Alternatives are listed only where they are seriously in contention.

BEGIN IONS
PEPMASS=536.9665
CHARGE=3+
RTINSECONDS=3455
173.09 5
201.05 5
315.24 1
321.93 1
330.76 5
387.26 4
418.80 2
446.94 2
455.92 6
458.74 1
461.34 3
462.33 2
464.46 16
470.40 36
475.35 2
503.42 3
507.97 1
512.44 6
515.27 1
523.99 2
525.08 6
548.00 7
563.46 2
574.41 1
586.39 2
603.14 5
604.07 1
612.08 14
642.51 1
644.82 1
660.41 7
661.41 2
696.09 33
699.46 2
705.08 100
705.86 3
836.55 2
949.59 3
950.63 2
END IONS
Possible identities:
#1 SLWQAIHIPTTVSR, near certain, 99%
Mods: none
Chemical formula: C73H117N21O20
Calculated monoisotopic mass: 1607.8784 Da
Mass error: -0.4 ppm
Intensity explained: 87%
Bond coverage: 8 of 13
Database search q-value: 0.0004
Residues whose order the peaks leave open: S1-L2, T10-R14
Explained peaks: 173.09: a2; 201.05: b2; 330.76: y6²⁺; 446.94: y8-H2O²⁺; 455.92: y8²⁺; 464.46: y12-H2O³⁺; 470.40: y12³⁺; 503.42: y9-H2O²⁺; 512.44: y9²⁺; 515.27: b4; 548.00: y10²⁺; 563.46: y5; 586.39: b5; 612.08: y11²⁺; 660.41: y6; 661.41: y6 M+1; 696.09: y12-H2O²⁺; 699.46: b6; 705.08: y12²⁺; 836.55: b7; 949.59: b8; 950.63: b8 M+1

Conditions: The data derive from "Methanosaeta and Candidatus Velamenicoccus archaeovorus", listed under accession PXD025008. Recorded for this sample: run type: fraction series; organism: Methanosaeta and Candidatus Velamenicoccus archaeovorus (enrichment culture); material: cells; medium: methanogenic medium with limonene as carbon source; fraction: gel slice 10. Proteins were digested with trypsin. Instrument: LTQ Orbitrap Velos; fragmentation: CID. MS2 resolution: low (0.5 m/z tolerance).